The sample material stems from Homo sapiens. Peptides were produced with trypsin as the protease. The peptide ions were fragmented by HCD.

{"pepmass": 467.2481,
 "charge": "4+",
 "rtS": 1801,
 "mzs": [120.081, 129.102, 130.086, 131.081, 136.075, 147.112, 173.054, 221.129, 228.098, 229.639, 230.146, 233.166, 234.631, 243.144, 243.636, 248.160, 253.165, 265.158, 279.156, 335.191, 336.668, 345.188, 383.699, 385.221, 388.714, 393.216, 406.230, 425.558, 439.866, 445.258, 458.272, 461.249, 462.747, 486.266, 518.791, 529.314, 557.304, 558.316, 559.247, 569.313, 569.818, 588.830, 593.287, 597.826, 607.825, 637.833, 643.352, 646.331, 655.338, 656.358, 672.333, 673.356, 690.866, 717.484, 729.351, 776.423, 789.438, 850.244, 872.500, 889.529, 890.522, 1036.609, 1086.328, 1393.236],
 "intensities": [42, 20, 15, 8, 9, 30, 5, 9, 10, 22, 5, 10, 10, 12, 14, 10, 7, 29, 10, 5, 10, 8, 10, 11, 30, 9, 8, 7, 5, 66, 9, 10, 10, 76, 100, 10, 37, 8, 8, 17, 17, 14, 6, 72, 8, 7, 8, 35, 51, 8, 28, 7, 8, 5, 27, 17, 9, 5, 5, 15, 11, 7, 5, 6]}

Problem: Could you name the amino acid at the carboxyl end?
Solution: The residue is lysine (K).

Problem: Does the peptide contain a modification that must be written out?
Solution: Nope.

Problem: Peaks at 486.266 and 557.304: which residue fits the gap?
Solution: For a gap of 71.038, the match is alanine (A), with residue mass 71.037.

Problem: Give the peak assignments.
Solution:
147.11: y1+ +K
248.16: y2+ +T
335.19: y3+ +S
406.23: y4+ +A
776.42: y7+ +VRD
388.71: y7++
445.26: y8++ +L
518.79: y9++ +F
569.31: y10++ +T
597.83: y11++ +G
655.34: y12++ +D
385.22: b3+ +LRD
486.27: b4+ +T
243.64: b4++
557.30: b5+ +A
279.16: b5++
672.33: b6+ +D
336.67: b6++
729.35: b7+ +G
673.36: b12++
129.10: y1-H2O+
130.09: y1-NH3+
230.15: y2-H2O+
646.33: y12-H2O++
253.17: b2-NH3+
234.63: b4-H2O++
458.27: a4+
462.75: p-H2O++++
173.05: internal DG
120.08: immonium F
569.82: y10++ M+1

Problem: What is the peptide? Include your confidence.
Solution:
1. LRDTADGTFLVRDASTK | 99%

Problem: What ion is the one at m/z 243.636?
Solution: Peak m/z 243.636 -> b4++: the first 4 residues (LRDT), charge 2+.